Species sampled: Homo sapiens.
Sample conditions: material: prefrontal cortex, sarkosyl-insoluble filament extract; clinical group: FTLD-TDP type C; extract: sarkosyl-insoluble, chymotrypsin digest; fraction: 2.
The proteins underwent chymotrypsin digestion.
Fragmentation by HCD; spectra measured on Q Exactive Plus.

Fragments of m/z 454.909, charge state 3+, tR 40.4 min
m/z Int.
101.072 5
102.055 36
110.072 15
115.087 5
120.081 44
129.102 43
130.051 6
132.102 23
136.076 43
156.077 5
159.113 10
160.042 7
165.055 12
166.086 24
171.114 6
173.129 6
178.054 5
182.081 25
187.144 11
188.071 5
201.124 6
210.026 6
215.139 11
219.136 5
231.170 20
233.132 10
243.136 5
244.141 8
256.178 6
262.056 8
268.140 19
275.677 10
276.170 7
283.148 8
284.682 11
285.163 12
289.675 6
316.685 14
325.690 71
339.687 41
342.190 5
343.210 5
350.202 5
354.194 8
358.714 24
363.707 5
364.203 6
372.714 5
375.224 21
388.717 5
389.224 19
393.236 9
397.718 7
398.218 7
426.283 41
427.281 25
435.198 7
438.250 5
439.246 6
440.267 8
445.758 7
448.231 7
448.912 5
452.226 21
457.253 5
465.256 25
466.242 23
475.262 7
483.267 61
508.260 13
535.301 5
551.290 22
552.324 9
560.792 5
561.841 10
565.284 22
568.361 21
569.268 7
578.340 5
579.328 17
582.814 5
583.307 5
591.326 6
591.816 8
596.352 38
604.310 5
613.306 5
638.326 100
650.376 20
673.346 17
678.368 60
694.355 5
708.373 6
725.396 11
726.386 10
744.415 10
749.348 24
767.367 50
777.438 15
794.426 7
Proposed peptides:
  QRPTLESVRNY | 99%
Chemical formula: C58H95N19O19 | Backbone bonds with an ion: 7 of 10 | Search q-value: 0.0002 | From protein: E3 ubiquitin-protein ligase Itchy homolog (ITCH, Q96J02) | Protein positions: 387-397 | Protein's organism: Homo sapiens | Neutral mass: 1361.705 Da | Order not shown by the fragments: Q1-R2, P3-T4, R9-N10
Peak annotations: a1 at 101.072, immonium E at 102.055, immonium Y at 136.076, y1 at 182.081, b4-H2O++ at 233.132, b2-NH3 at 268.140, b2 at 285.163, b5-H2O++ at 289.675, internal SVR at 343.210, b6-H2O++ at 354.194, y3-NH3 at 435.198, y3 at 452.226, internal SVRN at 457.253, b4-H2O at 465.256, b4-NH3 at 466.242, b4 at 483.267, y4 at 551.290, b5-H2O at 578.340, b5-NH3 at 579.328, b10-NH3++ at 582.814, b10++ at 591.326, b5 at 596.352, y5 at 638.326, b6-NH3 at 708.373, b6 at 725.396, y6 at 767.367